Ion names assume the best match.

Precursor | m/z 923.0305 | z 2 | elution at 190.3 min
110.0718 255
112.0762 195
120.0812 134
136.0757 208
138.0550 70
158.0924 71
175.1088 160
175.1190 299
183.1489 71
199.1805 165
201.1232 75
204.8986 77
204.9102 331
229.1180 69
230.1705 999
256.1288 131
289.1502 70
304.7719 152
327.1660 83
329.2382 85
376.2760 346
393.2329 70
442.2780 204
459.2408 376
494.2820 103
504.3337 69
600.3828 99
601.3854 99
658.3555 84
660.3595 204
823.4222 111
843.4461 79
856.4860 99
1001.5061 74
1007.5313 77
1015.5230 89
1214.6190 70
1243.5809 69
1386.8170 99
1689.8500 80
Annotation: y_1+ (376.2760); y_2+ (504.3337); y_10+ (1386.8170); b_2+ (459.2408); b_7+ (1001.5061); intact tag (230.1705)
Candidate: [+229.1629]-NDVSNLELNLQK[+229.1629] - 70% or something else - 30%

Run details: The origin of the sample is Platynereis dumerilii. Experimental condition: material: head; time: immature; mixed in run: new moon and free-running full moon, immature heads. Digested with trypsin. Which instrument and fragmentation? Q Exactive and HCD.